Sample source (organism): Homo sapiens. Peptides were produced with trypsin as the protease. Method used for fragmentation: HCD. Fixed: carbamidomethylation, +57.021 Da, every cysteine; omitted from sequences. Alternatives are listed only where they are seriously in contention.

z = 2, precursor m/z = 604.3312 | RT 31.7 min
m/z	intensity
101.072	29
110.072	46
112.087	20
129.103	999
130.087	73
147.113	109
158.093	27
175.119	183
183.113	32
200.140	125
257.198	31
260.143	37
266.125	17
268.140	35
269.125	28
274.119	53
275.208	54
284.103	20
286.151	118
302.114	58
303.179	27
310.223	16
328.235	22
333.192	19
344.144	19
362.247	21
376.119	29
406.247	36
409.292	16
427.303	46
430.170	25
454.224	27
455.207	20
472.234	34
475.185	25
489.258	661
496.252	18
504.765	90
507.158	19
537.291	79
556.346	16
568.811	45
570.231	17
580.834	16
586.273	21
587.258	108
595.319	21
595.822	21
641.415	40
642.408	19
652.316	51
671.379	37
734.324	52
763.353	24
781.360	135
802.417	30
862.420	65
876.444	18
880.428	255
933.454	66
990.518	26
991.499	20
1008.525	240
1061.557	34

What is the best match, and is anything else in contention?
AKKVEDMMKK
Assignment confidence: 99%

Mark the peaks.
y1 (147.113); y2 (275.208); y3 (406.247); y4 (537.291); y5 (652.316); y6 (781.360); y7 (880.428); y8 (1008.525); y8++ (504.765); y9++ (568.811); b2 (200.140); b3 (328.235); b4 (427.303); b5 (556.346); b6 (671.379); b7 (802.417); b8 (933.454); b9 (1061.557); y1-H2O (129.103); y1-NH3 (130.087); y2-H2O (257.198); y6-H2O (763.353); y7-H2O (862.420); y8-H2O (990.518); y8-NH3 (991.499); y8-NH3++ (496.252); b2-NH3 (183.113); b3-H2O (310.223); b4-H2O (409.292); prec-NH3++ (595.822); VED internal (344.144); EDM internal (376.119); VEDM internal (475.185); EDMM internal (507.158)